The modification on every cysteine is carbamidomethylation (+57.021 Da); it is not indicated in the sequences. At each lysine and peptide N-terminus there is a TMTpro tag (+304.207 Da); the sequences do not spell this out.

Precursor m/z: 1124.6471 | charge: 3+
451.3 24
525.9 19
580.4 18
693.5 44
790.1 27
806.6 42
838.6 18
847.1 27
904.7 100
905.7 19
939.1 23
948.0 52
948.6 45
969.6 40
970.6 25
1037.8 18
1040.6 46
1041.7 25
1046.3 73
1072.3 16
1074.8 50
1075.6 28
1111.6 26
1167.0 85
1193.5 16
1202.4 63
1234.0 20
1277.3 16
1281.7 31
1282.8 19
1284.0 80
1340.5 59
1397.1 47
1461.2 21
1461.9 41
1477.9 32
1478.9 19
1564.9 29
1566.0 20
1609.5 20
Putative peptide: TKPDTVGSALNDSPVGLAAYILEK
P(correct): 0.99
Monoisotopic mass: 3370.9170 Da | Precursor error: +0.7 ppm | Bonds covered: 15 of 23 | Species: Homo sapiens | Neutral mass: 3370.919 Da | Specificity: one end was not made by the enzyme
Annotated peaks:
  451.3 y1
  525.9 b4²⁺
  580.4 y2
  693.5 y3
  790.1 b10²⁺
  806.6 y4
  838.6 b2
  847.1 b11²⁺
  904.7 b12²⁺
  939.1 b13-H2O²⁺
  948.0 b13²⁺
  969.6 y5
  970.6 y5+i
  1040.6 y6
  1041.7 y6+i
  1046.3 b15²⁺
  1074.8 b16²⁺
  1111.6 y7
  1167.0 b18²⁺
  1193.5 b19-H2O²⁺
  1202.4 b19²⁺
  1281.7 y9
  1282.8 y9+i
  1284.0 b20²⁺
  1340.5 b21²⁺
  1397.1 b22²⁺
  1461.2 b23²⁺
  1477.9 y11
  1478.9 y11+i
  1564.9 y12
  1566.0 y12+i

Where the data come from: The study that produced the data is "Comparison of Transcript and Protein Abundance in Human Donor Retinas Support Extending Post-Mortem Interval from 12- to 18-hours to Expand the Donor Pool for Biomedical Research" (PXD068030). Organism(s): Homo sapiens. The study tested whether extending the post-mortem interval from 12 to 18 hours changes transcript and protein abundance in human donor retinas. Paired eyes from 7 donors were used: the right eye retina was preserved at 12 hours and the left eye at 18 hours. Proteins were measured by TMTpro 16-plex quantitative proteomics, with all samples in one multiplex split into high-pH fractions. Experimental condition: material: retina (macular punch inferior to fovea); mixed in multiplex: post-mortem interval 12 h and 18 h, 7 donors; fraction: high pH fraction 32% acetonitrile. The proteins had been digested by trypsin. These are CID spectra acquired on Orbitrap Eclipse. Expect fragment mass errors of up to 0.5 m/z.